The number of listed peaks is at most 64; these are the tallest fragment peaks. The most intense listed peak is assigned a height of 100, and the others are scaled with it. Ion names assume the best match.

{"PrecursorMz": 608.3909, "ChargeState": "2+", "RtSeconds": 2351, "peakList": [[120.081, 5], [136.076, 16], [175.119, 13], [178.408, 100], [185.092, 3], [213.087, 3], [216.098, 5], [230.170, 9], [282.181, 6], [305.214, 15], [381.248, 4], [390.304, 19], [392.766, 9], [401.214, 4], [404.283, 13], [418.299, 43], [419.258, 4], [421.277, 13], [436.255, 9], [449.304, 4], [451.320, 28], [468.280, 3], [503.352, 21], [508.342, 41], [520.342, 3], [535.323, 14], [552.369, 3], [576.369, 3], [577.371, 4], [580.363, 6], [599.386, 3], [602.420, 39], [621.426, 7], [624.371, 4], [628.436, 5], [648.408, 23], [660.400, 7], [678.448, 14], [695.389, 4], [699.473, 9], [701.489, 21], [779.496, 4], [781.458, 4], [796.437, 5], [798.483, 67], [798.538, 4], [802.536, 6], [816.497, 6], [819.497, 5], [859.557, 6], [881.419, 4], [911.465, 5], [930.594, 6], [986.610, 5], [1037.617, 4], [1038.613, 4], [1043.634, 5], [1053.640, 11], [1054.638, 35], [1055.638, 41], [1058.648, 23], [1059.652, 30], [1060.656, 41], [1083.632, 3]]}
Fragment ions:
y1 +R: 175.119
y8: 798.483
b1 +[TMTpro]-I: 418.299
b3 +PI: 628.436
b4 +A: 699.473
b5 +V: 798.538
y4-NH3: 401.214
y8-NH3: 781.458
a1: 390.304
prec-H2O++: 599.386
whole tag: 305.214
Putative peptide: [TMTpro]-IPIAVSGVR
ID confidence: probable, 95%
Modified residues: a TMTpro tag on the N-terminus
Formula: C49[13C]7H99N13[15N]2O14
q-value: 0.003
Species: Homo sapiens
Order not fixed by the main ion series: P2-I3, S6-V8

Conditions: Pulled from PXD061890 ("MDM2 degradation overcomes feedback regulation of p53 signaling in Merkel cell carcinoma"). Sample source (organism): Homo sapiens. Proteins were digested with trypsin. The spectra come from Orbitrap Fusion Lumos, and fragmentation was by HCD.